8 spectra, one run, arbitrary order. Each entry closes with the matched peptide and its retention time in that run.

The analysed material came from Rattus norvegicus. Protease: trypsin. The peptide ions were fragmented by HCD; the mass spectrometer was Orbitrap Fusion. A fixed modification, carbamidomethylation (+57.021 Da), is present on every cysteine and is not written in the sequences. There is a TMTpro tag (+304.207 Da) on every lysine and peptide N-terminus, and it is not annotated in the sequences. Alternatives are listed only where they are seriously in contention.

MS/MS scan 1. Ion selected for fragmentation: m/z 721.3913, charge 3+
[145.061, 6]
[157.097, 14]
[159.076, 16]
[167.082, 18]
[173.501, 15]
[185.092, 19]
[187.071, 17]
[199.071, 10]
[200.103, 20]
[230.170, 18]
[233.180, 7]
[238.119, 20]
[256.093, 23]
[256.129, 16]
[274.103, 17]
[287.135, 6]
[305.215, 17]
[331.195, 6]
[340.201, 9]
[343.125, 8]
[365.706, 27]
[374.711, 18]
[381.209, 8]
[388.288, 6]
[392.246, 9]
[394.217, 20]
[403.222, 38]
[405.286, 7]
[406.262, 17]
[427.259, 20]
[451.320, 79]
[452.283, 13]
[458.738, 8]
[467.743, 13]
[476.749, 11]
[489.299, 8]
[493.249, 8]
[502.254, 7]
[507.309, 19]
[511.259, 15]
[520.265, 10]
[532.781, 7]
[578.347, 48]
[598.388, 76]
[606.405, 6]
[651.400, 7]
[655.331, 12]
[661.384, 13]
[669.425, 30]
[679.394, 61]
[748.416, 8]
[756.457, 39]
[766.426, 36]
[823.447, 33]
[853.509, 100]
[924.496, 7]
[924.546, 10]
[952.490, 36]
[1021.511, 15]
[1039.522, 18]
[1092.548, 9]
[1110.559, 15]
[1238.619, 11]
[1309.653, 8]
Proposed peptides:
1. TTATSGESAQAPSAFK: secure, 99%
Marked peaks:
y1	451.320
y2	598.388
y3	669.425
y4	756.457
y5	853.509
y5++	427.259
y6	924.546
b1	406.262
b2	507.309
b3	578.347
b4	679.394
b5	766.426
b6	823.447
b7	952.490
b8	1039.522
b9	1110.559
b10	1238.619
b11	1309.653
b2-H2O	489.299
b4-H2O	661.384
b5-H2O	748.416
b8-H2O	1021.511
b9-H2O	1092.548
a4	651.400
a7	924.496
internal-SG	145.061
internal-PS-CO	157.097
internal-SA	159.076
internal-PS-H2O	167.082
internal-PS	185.092
internal-GE	187.071
internal-AQ	200.103
internal-APS-H2O	238.119
internal-SGE-H2O	256.093
internal-APS	256.129
internal-SGE	274.103
internal-SAQ	287.135
tag ion	305.215
Retention time: 40.2 min

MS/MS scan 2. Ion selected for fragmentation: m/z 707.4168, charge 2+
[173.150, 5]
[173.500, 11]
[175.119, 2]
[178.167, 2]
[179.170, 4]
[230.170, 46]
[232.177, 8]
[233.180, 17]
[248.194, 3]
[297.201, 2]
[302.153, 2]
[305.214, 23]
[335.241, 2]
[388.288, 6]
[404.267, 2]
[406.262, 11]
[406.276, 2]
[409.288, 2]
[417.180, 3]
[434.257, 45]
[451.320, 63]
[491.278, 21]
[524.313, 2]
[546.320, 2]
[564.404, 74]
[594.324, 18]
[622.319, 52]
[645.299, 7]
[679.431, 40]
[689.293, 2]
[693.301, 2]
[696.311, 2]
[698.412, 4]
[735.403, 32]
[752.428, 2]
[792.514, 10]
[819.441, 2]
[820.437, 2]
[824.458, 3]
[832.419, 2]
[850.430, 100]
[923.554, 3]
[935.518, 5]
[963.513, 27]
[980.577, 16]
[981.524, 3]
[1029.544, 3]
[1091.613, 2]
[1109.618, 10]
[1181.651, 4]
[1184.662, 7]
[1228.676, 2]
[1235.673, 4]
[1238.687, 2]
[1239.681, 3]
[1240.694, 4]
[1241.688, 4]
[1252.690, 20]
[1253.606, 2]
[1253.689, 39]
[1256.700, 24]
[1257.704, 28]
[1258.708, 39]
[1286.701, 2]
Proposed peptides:
1. EGMIDIK: secure, 99%
Marked peaks:
y1	451.320
y2	564.404
y3	679.431
y4	792.514
y5	923.554
y6	980.577
b1	434.257
b2	491.278
b3	622.319
b4	735.403
b5	850.430
b6	963.513
b5-H2O	832.419
a1	406.262
a3	594.324
a6	935.518
precursor-H2O++	698.412
internal-GMI	302.153
internal-GMID	417.180
tag ion	305.214
Retention time: 61.1 min

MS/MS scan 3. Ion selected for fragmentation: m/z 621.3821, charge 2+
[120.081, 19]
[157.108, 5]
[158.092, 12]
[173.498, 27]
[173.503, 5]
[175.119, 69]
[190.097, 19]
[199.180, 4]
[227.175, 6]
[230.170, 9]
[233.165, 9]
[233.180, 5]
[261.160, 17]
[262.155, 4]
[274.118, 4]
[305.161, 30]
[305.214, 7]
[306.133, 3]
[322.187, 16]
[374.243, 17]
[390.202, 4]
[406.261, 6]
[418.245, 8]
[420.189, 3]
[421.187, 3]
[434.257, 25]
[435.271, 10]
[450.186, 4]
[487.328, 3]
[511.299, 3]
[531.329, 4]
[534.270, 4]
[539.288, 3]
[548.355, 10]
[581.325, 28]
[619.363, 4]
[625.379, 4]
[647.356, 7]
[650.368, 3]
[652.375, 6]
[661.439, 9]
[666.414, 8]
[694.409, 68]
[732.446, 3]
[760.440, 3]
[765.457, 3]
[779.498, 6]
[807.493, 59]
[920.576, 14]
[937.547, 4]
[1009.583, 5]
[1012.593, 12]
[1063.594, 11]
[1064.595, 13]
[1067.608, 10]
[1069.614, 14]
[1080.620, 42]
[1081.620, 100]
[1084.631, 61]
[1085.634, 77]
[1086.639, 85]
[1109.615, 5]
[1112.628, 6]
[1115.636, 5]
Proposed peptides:
1. EFLLIFR: secure, 99%
Marked peaks:
y1	175.119
y2	322.187
y3	435.271
y4	548.355
y5	661.439
b1	434.257
b2	581.325
b3	694.409
b4	807.493
b5	920.576
y1-H2O	157.108
y1-NH3	158.092
y2-NH3	305.161
y3-NH3	418.245
y4-NH3	531.329
a1	406.261
a3	666.414
a4	779.498
internal-FLL	374.243
internal-FLLI	487.328
imm. F	120.081
tag ion	305.214
Retention time: 98.2 min

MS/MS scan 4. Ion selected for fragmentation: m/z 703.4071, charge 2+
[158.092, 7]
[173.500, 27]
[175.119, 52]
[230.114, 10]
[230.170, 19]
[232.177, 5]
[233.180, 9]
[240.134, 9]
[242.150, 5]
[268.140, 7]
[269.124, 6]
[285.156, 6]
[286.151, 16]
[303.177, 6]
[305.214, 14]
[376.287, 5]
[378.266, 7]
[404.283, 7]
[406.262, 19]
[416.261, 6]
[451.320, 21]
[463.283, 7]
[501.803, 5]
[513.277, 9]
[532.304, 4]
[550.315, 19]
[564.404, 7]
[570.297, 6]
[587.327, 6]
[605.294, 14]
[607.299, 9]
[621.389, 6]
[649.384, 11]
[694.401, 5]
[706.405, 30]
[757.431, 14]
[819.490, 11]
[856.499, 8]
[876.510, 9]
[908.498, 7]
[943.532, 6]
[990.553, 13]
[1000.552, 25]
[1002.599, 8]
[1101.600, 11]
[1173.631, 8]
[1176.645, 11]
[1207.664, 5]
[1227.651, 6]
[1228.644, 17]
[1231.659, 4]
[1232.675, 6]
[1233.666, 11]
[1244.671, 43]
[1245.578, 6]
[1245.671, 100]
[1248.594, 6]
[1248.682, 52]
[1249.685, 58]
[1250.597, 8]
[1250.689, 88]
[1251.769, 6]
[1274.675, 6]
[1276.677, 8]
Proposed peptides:
1. TGSVGIGNLQR: secure, 99%
Marked peaks:
y1	175.119
y2	303.177
y3	416.261
y5	587.327
y7	757.431
y8	856.499
y9	943.532
y10	1000.552
b1	406.262
b2	463.283
b3	550.315
b4	649.384
b5	706.405
b6	819.490
b7	876.510
b8	990.553
y1-NH3	158.092
y2-NH3	286.151
y4-NH3	513.277
y5-NH3	570.297
b3-H2O	532.304
a1	378.266
a4	621.389
precursor-H2O++	694.401
internal-IGN	285.156
tag ion	305.214
Retention time: 38.9 min

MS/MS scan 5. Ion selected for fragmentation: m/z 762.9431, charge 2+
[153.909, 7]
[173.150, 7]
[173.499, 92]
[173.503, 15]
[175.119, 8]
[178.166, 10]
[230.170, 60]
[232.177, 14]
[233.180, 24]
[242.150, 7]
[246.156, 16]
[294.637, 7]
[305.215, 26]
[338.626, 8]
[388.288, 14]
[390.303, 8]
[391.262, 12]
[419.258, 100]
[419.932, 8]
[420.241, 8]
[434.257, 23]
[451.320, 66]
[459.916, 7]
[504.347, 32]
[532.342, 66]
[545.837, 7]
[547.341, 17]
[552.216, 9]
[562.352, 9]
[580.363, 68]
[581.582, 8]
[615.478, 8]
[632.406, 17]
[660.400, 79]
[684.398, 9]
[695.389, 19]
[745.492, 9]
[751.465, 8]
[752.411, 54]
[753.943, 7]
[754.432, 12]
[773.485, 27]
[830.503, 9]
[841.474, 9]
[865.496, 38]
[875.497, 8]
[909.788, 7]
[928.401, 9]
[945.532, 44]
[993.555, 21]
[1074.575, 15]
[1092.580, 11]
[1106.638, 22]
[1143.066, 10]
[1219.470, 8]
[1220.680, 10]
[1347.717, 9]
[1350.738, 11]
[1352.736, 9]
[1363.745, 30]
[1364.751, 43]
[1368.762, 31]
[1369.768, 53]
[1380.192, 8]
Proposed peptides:
1. NIQLGDEK: probable, 90%
Marked peaks:
y1	451.320
y2	580.363
y3	695.389
y4	752.411
y5	865.496
y6	993.555
y7	1106.638
b1	419.258
b2	532.342
b3	660.400
b4	773.485
b5	830.503
b6	945.532
b7	1074.575
y2-H2O	562.352
a1	391.262
a2	504.347
a3	632.406
a4	745.492
precursor-H2O++	753.943
precursor-NH3++	754.432
internal-IQ	242.150
tag ion	305.215
Retention time: 44.8 min

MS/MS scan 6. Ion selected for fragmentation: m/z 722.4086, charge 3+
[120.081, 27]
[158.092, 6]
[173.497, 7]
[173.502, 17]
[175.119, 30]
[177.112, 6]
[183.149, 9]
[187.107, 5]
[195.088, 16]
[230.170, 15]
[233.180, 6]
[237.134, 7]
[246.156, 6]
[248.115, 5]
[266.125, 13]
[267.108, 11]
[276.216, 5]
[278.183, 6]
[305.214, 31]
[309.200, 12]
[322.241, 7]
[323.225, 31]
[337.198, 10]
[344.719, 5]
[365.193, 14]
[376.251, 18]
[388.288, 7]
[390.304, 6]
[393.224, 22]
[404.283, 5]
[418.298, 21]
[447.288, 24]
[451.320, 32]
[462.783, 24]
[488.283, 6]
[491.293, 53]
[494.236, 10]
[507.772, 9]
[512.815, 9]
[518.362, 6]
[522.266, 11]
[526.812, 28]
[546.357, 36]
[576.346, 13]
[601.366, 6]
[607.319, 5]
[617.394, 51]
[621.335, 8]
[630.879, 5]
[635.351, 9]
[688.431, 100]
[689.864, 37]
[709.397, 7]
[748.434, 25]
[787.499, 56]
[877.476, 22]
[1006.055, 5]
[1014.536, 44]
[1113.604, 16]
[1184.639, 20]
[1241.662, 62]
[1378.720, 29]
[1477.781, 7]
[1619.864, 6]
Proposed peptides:
1. AAVAAVHGAVHELLEFAR: secure, 99%
Marked peaks:
y1	175.119
y2	246.156
y3	393.224
y4	522.266
y5	635.351
y6	748.434
y7	877.476
y8	1014.536
y8++	507.772
y9	1113.604
y10	1184.639
y11	1241.662
y11++	621.335
y12	1378.720
y12++	689.864
y13	1477.781
y15	1619.864
b1	376.251
b2	447.288
b3	546.357
b4	617.394
b5	688.431
b6	787.499
b7++	462.783
b8++	491.293
b9++	526.812
b10++	576.346
b12++	709.397
y1-NH3	158.092
a3	518.362
internal-HG	195.088
internal-VH	237.134
internal-HGA	266.125
internal-HE	267.108
internal-AVHG	365.193
imm. F	120.081
tag ion	305.214
Retention time: 106.6 min

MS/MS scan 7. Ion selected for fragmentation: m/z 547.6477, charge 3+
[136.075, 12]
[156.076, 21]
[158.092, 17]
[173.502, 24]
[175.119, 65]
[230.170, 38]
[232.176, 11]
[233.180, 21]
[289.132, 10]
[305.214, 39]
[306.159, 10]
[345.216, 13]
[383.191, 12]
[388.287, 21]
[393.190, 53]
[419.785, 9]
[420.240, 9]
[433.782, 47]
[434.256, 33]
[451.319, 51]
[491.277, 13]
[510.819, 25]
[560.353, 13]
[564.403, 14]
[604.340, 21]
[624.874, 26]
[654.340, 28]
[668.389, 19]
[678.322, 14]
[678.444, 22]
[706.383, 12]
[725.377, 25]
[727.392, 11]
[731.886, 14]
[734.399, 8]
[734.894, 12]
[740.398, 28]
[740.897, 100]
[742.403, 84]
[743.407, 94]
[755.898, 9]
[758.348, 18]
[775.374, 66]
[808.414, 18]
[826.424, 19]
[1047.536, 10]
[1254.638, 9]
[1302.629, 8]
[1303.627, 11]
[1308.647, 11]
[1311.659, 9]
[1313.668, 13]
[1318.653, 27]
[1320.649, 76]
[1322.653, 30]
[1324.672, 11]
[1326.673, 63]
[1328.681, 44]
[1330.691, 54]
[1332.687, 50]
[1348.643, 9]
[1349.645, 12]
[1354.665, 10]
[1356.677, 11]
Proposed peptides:
1. EKPGVESMR: secure, 99%
Marked peaks:
y1	175.119
y2	306.159
y3	393.190
y6	678.322
y7	775.374
y8++	604.340
b1	434.256
b2++	433.782
b4++	510.819
b5++	560.353
b6++	624.874
b7++	668.389
y1-NH3	158.092
y2-NH3	289.132
y7-NH3	758.348
internal-PGVE	383.191
tag ion	305.214
Retention time: 29.3 min

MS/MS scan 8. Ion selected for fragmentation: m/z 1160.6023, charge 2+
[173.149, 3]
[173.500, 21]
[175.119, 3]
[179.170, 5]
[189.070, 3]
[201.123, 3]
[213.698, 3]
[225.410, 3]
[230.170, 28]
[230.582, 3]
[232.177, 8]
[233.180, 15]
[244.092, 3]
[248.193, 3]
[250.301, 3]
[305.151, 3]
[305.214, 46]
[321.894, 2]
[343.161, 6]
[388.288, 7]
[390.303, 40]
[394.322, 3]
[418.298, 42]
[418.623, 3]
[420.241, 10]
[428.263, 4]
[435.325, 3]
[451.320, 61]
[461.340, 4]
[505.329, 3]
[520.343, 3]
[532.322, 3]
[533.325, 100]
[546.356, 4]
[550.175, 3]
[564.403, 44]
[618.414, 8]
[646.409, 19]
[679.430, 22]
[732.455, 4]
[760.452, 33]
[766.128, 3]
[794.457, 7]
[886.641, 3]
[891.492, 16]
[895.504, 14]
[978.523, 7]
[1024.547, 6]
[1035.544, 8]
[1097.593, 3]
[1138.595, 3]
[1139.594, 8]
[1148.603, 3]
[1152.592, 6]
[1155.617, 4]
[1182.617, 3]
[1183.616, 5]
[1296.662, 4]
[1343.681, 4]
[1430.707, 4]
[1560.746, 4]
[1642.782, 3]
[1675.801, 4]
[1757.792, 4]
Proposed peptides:
1. IDINMSGFNETDDLK: secure, 99%
Marked peaks:
y1	451.320
y2	564.403
y3	679.430
y4	794.457
y5	895.504
y6	1024.547
y7	1138.595
y11	1560.746
b1	418.298
b2	533.325
b3	646.409
b4	760.452
b5	891.492
b6	978.523
b7	1035.544
b8	1182.617
b9	1296.662
a1	390.303
a2	505.329
a3	618.414
a4	732.455
internal-NE	244.092
internal-DIN	343.161
tag ion	305.214
Retention time: 90.6 min